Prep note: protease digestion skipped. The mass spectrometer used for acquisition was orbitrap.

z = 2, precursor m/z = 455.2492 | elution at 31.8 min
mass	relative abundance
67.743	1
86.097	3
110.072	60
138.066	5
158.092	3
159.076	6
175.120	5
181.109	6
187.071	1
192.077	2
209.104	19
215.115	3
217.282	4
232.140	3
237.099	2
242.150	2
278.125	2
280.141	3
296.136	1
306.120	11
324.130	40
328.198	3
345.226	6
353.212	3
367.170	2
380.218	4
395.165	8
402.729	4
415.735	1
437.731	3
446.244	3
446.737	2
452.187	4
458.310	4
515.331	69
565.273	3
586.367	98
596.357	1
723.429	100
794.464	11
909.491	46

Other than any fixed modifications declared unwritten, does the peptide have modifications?
No modifications to list.

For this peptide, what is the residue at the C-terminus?
R, arginine.

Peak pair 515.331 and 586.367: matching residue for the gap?
The match is alanine (A): gap 71.036, residue mass 71.037.

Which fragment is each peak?
| m/z | ion |
|---|---|
| 86.097 | imm(L/I) |
| 110.072 | imm(H) |
| 158.092 | y1-NH3 |
| 159.076 | a2 |
| 175.120 | y1 |
| 181.109 | AH-CO internal |
| 187.071 | b2 |
| 209.104 | AH internal |
| 215.115 | y2-NH3 |
| 232.140 | y2 |
| 242.150 | AGI internal |
| 280.141 | AHA internal |
| 296.136 | a3 |
| 306.120 | b3-H2O |
| 324.130 | b3 |
| 328.198 | y3-NH3 |
| 345.226 | y3 |
| 367.170 | a4 |
| 395.165 | b4 |
| 446.244 | precursor-H2O++ |
| 446.737 | precursor-NH3++ |
| 452.187 | b5 |
| 458.310 | y4 |
| 515.331 | y5 |
| 565.273 | b6 |
| 586.367 | y6 |
| 723.429 | y7 |
| 794.464 | y8 |
| 909.491 | precursor |

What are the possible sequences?
DAHAGIIGR, 0.99

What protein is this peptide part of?
Bestrophin-1 (BEST1, O76090), residues 384 to 392.

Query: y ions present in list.
y1, y2, y3, y4, y5, y6, y7 and y8.

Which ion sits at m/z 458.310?
That peak, m/z 458.310, is y4: the last 4 residues (IIGR), charge 1+.